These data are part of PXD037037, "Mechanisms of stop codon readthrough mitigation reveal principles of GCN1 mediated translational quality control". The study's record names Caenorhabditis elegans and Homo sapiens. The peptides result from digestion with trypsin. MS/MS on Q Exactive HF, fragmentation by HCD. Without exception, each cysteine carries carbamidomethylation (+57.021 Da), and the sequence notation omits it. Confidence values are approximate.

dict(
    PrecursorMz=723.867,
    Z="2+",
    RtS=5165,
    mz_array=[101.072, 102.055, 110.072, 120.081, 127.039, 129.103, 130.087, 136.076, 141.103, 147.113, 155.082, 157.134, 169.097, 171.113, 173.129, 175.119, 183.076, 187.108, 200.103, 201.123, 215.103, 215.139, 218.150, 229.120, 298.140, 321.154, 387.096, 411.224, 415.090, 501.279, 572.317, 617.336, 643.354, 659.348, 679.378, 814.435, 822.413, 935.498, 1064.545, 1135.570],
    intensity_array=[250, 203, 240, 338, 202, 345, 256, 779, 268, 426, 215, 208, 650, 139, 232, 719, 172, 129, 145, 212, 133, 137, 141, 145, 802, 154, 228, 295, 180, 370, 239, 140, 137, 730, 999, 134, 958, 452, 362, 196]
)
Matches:
1) VDPAELYSAPTQR (secure, 99%)
Modified residues: none; Monoisotopic mass: 1445.7151 Da; Share of listed intensity explained: 51%; Backbone bonds with an ion: 9 of 12; Protein: DNA topoisomerase (top-3b, H1UBJ9); Position in protein: 77-89
Assignments:
immonium Q	101.072
immonium E	102.055
immonium Y	136.076
y(1)	175.119
a(2)	187.108
b(2)	215.103
internal PAE	298.140
internal PAEL	411.224
y(4)	501.279
y(5)	572.317
y(6)	659.348
y(7)	822.413
y(8)	935.498
y(9)	1064.545
y(10)	1135.570